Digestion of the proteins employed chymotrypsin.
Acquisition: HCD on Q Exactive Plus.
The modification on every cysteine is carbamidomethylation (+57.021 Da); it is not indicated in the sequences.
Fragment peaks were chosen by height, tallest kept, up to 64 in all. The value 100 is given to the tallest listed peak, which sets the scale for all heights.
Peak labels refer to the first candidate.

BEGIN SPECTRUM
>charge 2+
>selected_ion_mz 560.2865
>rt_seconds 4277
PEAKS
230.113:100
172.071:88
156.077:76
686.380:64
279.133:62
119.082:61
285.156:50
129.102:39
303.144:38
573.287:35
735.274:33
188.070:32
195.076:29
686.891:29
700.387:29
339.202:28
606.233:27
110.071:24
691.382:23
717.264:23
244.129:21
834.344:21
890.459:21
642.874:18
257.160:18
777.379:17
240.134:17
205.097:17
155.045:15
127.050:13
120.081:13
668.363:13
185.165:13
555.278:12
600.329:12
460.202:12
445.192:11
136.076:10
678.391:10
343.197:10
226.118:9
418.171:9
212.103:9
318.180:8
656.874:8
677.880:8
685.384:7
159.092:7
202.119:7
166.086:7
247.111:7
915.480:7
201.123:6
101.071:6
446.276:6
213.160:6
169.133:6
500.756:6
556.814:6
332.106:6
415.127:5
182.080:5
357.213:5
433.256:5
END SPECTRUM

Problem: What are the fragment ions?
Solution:
205.097 → y1+
318.180 → y2+
446.276 → y3+
777.379 → y6+
890.459 → y7+
230.113 → b2+
343.197 → b3+
915.480 → b8+
500.756 → y8-H2O++
212.103 → b2-H2O+
202.119 → a2+
101.071 → imm(Q)
159.092 → imm(W)

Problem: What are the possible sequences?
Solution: TQLSEDKLW, high